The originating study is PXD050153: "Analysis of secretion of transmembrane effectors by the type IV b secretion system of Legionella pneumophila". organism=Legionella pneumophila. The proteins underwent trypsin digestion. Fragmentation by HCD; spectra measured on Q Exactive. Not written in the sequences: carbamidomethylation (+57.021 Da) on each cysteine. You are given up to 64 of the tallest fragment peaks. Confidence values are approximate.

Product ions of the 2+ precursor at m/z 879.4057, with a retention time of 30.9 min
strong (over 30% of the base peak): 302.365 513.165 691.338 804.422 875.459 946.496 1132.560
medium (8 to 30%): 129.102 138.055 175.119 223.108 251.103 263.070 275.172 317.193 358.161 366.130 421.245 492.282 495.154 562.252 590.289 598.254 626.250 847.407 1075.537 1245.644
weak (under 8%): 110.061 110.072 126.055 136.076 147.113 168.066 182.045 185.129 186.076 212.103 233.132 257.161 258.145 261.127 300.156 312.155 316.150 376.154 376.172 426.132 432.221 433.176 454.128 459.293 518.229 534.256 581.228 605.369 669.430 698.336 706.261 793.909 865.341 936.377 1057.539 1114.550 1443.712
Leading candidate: SYDM(ox)LGEAALTSADAAR
Confidence: confident
Elemental formula: C72H116N20O29S
Calculated monoisotopic mass: 1756.7938 Da
Mass error: +1.7 ppm
Matched intensity: 75%
Backbone bonds with an ion: 13 of 16
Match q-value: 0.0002
Marked peaks:
175.12 → y1
317.19 → y3
432.22 → y4
590.29 → y6
691.34 → y7
804.42 → y8
875.46 → y9
946.50 → y10
1075.54 → y11
1132.56 → y12
1245.64 → y13
251.10 → b2
366.13 → b3
513.17 → b4
626.25 → b5
1114.55 → y12-H2O
1443.71 → y15-CH4SO
495.15 → b4-H2O
562.25 → b5-CH4SO
865.34 → b8-H2O
936.38 → b9-H2O
223.11 → a2
598.25 → a5
847.41 → precursor-CH4SO++
185.13 → internal AL
233.13 → internal M(ox)L-CO
261.13 → internal M(ox)L
263.07 → internal DM(ox)
300.16 → internal LGE
376.15 → internal DM(ox)L
426.13 → internal YDM(ox)
433.18 → internal DM(ox)LG
136.08 → immonium Y